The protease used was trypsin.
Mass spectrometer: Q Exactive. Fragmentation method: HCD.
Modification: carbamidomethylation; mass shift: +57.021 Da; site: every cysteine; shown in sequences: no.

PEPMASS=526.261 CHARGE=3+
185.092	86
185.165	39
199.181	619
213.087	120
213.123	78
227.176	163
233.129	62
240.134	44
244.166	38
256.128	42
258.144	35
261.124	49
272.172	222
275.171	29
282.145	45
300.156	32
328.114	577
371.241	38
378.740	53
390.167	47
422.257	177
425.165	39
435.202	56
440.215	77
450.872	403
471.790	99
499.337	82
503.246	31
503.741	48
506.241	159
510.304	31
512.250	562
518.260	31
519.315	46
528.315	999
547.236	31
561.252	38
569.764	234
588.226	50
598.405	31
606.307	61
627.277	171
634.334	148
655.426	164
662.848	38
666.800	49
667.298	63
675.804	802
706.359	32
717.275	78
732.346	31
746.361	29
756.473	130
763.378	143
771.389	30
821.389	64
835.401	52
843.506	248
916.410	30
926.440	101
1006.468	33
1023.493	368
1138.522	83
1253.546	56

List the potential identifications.
LLPDDPYEKACQK
Estimated probability: 99%

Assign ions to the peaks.
ion	m/z
int(PD-CO)	185.09
a_2	199.18
int(PD)	213.09
b_2	227.18
int(PY-CO)	233.13
y_2-NH3	258.14
int(PY)	261.12
y_2	275.17
int(PDD)	328.11
int(PYE)	390.17
int(PDDP)	425.17
y_3	435.20
y_11+++	450.87
y_8-H2O++	503.25
y_8-NH3++	503.74
y_4	506.24
y_8++	512.25
int(PYEK)	518.26
y_9-NH3++	561.25
y_9++	569.76
y_10++	627.28
y_5	634.33
y_11-H2O++	666.80
y_11-H2O++ iso1	667.30
y_11++	675.80
int(PDDPYE)	717.28
y_12++	732.35
y_6	763.38
y_7	926.44
y_8-NH3	1006.47
y_8	1023.49
y_9	1138.52
y_10	1253.55